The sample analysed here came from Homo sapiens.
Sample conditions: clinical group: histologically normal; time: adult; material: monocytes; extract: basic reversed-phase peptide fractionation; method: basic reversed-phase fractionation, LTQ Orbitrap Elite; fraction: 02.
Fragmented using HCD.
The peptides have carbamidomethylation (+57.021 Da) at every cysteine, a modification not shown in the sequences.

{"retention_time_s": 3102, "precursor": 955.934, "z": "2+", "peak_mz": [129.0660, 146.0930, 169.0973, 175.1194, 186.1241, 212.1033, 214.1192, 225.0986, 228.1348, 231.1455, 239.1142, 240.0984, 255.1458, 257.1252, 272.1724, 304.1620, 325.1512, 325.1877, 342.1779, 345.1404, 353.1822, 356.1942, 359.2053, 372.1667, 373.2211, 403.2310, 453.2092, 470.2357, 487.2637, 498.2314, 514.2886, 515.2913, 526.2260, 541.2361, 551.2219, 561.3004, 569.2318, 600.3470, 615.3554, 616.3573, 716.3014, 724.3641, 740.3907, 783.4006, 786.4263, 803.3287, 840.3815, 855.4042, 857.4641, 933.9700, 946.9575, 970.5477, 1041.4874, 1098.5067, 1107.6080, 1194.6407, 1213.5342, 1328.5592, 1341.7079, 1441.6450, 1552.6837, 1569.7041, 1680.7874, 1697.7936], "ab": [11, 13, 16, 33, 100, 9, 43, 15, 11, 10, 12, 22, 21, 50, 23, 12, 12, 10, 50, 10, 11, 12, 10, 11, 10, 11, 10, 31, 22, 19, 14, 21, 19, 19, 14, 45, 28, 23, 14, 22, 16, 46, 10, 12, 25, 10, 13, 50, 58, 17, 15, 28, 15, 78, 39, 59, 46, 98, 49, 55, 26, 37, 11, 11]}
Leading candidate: NVQQIDDGWMYGTVER
Chance of being right: 90%
Monoisotopic mass: 1909.8629 Da | Intensity explained: 53% | Backbone bonds with an ion: 13 of 15 | Residues whose order the peaks leave open: N1-V2, G12-T13
Annotation: 175.1194: y1, 186.1241: a2, 214.1192: b2, 228.1348: internal-VQ, 257.1252: internal-QQ, 304.1620: y2, 325.1512: b3-NH3, 342.1779: b3, 356.1942: internal-VQQ, 403.2310: y3, 453.2092: b4-NH3, 470.2357: b4, 561.3004: y5, 724.3641: y6, 840.3815: y14-H2O++, 855.4042: y7, 1041.4874: y8, 1098.5067: y9, 1213.5342: y10, 1328.5592: y11, 1441.6450: y12, 1552.6837: y13-NH3, 1569.7041: y13